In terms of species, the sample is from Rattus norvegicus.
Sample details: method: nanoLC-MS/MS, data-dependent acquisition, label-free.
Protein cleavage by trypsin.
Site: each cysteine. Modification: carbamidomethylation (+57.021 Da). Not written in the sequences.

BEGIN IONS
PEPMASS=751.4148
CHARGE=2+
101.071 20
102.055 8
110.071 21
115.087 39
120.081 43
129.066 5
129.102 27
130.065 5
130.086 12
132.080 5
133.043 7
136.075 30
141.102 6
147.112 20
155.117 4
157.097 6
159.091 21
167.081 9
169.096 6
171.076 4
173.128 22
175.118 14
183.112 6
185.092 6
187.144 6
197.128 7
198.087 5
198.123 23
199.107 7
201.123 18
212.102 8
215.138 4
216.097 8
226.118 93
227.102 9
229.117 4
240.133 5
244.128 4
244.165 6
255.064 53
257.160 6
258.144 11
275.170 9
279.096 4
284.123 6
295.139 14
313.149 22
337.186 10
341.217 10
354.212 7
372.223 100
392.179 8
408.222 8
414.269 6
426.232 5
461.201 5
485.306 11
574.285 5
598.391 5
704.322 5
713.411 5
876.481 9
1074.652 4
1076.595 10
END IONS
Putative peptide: LSPQSIYN[Deamidated]LLPQK
Confidence: very high, 99%
Theoretical neutral mass: 1500.8188 Da; Error: -2.5 ppm; Bond coverage: 9 of 12
Identified fragments: immonium Q = 101.071, y1-H2O+ = 129.102, y1-NH3+ = 130.086, immonium Y = 136.075, y1+ = 147.112, a2+ = 173.128, b2-H2O+ = 183.112, b2+ = 201.123, y2-H2O+ = 257.160, y2-NH3+ = 258.144, y2+ = 275.170, int. SPQ-H2O = 295.139, int. SPQ = 313.149, y3-H2O+ = 354.212, y3+ = 372.223, int. IYN[Deamidated] = 392.179, b4-H2O+ = 408.222, b4+ = 426.232, y4+ = 485.306, y5+ = 598.391, int. PQSIYN[Deamidated] = 704.322, y6+ = 713.411, y7+ = 876.481, y9+ = 1076.595